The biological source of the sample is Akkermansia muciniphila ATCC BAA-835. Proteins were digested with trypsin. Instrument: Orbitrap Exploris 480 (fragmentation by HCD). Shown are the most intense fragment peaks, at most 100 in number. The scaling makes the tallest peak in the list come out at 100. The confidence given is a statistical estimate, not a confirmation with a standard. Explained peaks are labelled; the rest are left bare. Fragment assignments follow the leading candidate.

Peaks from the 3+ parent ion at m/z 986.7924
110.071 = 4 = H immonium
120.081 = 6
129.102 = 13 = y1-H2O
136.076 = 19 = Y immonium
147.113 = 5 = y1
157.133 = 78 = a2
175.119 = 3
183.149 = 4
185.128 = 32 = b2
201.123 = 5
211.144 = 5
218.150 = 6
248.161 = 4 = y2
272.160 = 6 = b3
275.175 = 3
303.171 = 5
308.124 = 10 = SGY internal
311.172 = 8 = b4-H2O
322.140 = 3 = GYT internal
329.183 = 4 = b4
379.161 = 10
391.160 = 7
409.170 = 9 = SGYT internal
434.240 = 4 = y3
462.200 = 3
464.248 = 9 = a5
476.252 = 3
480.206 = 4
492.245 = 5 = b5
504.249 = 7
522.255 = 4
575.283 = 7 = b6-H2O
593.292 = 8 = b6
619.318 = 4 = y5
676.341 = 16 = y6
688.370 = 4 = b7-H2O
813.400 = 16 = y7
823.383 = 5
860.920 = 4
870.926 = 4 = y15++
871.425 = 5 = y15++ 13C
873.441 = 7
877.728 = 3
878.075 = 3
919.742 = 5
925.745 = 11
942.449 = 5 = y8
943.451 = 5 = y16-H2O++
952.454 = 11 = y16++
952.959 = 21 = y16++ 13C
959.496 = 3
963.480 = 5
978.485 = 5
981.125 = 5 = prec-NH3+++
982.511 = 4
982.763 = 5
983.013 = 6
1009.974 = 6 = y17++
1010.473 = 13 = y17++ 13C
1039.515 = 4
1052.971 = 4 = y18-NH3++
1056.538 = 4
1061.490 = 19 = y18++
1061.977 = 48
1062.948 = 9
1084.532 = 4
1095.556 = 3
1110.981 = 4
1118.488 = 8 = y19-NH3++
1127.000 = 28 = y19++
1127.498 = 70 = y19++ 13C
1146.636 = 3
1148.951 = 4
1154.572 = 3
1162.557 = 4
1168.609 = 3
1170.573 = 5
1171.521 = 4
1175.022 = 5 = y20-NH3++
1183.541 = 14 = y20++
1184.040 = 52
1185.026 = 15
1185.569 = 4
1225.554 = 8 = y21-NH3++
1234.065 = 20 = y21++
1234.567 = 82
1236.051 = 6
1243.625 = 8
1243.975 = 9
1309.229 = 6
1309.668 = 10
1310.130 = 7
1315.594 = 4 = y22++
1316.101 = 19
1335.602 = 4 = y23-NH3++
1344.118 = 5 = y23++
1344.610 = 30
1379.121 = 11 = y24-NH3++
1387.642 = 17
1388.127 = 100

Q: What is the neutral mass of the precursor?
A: With 1.00728 as the proton mass, (m/z − 1.00728) × 3 = 2957.355 Da.

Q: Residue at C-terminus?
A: Residue: lysine (K).

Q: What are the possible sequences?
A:
#1 AISGYTLMCDYSERANQLEHGGQWTK, probability 0.99

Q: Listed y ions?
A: y1, y2, y3, y5, y6, y7, y8, y15, y16, y17, y18, y19, y20, y21, y22 and y23.

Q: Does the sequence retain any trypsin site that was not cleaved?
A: It contains 1, located after R14.